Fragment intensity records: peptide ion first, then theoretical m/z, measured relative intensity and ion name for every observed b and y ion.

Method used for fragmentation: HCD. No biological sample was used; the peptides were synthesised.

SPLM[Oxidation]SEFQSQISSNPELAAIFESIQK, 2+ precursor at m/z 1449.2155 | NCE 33
147.11   17% [y1]
185.09   40% [b2]
275.17   31% [y2]
298.18   74% [b3]
388.26   26% [y3]
445.21   72% [b4]
475.29   85% [y4]
604.33   48% [y5]
661.29   45% [b6]
751.40   100% [y6]
808.35   31% [b7]
864.48   82% [y7]
935.52   60% [y8]
936.41   41% [b8]
1006.56   56% [y9]
1345.74   84% [y12]
1633.84   35% [y15]

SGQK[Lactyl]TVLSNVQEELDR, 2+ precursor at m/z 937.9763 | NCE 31
145.06   9% [b2]
175.12   54% [y1]
273.12   33% [b3]
290.15   20% [y2]
403.23   8% [y3]
437.24   3% [b8++]
473.24   42% [b4]
494.26   13% [b9++]
532.27   8% [y4]
545.26   3% [y9++]
574.28   15% [b5]
661.32   8% [y5]
673.35   12% [b6]
786.44   9% [b7]
789.37   36% [y6]
801.92   2% [y13++]
873.47   1% [b8]
888.44   22% [y7]
987.51   2% [b9]
1002.49   35% [y8]
1089.52   100% [y9]
1202.60   61% [y10]
1301.67   27% [y11]
1402.72   44% [y12]
1602.83   6% [y13]

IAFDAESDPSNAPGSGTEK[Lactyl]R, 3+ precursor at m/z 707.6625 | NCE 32
175.12   31% [y1]
185.13   25% [b2]
303.17   4% [y4++]
331.68   1% [y5++]
332.20   2% [b3]
375.24   19% [y2]
447.22   5% [b4]
452.23   69% [y8++]
487.75   2% [y9++]
504.28   1% [y3]
518.26   3% [b5]
605.33   6% [y4]
636.81   3% [y12++]
647.30   8% [b6]
662.35   18% [y5]
734.34   1% [b7]
749.38   10% [y6]
806.40   15% [y7]
837.88   2% [y16++]
849.36   26% [b8]
903.45   100% [y8]
946.42   1% [b9]
974.49   3% [y9]
1004.45   2% [y19++]
1088.53   1% [y10]
1147.49   2% [b11]
1218.53   4% [b12]
1272.62   2% [y12]

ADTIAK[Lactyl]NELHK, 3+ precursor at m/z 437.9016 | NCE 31
147.11   74% [y1]
187.07   57% [b2]
284.17   63% [y2]
288.12   13% [b3]
320.67   2% [y5++]
397.26   19% [y3]
420.73   18% [y6++]
456.25   77% [y7++]
458.22   2% [b8++]
512.79   34% [y8++]
526.30   19% [y4]
563.32   13% [y9++]
620.83   11% [y10++]
640.34   51% [y5]
672.36   1% [b6]
786.40   2% [b7]
840.46   31% [y6]
911.49   100% [y7]
1024.58   2% [y8]

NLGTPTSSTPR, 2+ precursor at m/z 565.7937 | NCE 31
175.12   13% [y1]
228.13   59% [b2]
285.16   17% [b3]
373.20   18% [y7++]
373.22   1% [y3]
386.20   13% [b4]
423.72   3% [y8++]
452.23   1% [y9++]
460.25   4% [y4]
483.26   1% [b5]
547.28   11% [y5]
648.33   9% [y6]
671.34   1% [b7]
745.38   100% [y7]
758.37   1% [b8]
846.43   9% [y8]
903.45   58% [y9]
956.47   1% [b10]
1016.54   1% [y10]

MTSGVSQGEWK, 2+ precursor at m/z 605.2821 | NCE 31
147.11   100% [y1]
233.10   23% [b2]
320.13   1% [b3]
333.19   20% [y2]
377.15   3% [b4]
462.23   4% [y3]
489.24   2% [y9++]
519.26   18% [y4]
563.25   2% [b6]
647.31   7% [y5]
691.31   1% [b7]
734.35   71% [y6]
833.42   8% [y7]
890.44   17% [y8]
977.47   62% [y9]
1078.52   21% [y10]